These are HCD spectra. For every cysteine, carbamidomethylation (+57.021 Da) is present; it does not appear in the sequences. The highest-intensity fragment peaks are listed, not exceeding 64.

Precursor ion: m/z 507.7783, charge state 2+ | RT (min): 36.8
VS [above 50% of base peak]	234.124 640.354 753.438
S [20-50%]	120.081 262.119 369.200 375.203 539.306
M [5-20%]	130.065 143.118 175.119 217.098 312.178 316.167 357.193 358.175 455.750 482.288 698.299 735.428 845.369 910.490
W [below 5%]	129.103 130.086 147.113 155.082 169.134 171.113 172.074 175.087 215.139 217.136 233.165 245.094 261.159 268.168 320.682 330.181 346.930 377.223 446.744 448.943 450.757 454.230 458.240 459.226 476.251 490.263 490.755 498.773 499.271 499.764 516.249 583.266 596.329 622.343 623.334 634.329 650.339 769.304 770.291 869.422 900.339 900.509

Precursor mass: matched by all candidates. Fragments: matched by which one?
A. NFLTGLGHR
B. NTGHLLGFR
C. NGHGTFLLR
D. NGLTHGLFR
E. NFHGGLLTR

A (NFLTGLGHR).

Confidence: 99%
Fragment annotation:
y1	175.119
y2	312.178
y3	369.200
y4	482.288
y5	539.306
y6	640.354
y6^2	320.682
y7	753.438
y7^2	377.223
y8	900.509
y8^2	450.757
b2	262.119
b3	375.203
b4	476.251
y6-18	622.343
y7-18	735.428
b2-17	245.094
b3-18	357.193
b3-17	358.175
b4-18	458.240
b4-17	459.226
b5-17	516.249
a2	234.124
p-18^2	498.773
int(GL-28)	143.118
int(GL)	171.113
int(LT)	215.139
int(FL-28)	233.165
int(FL)	261.159
immonium F	120.081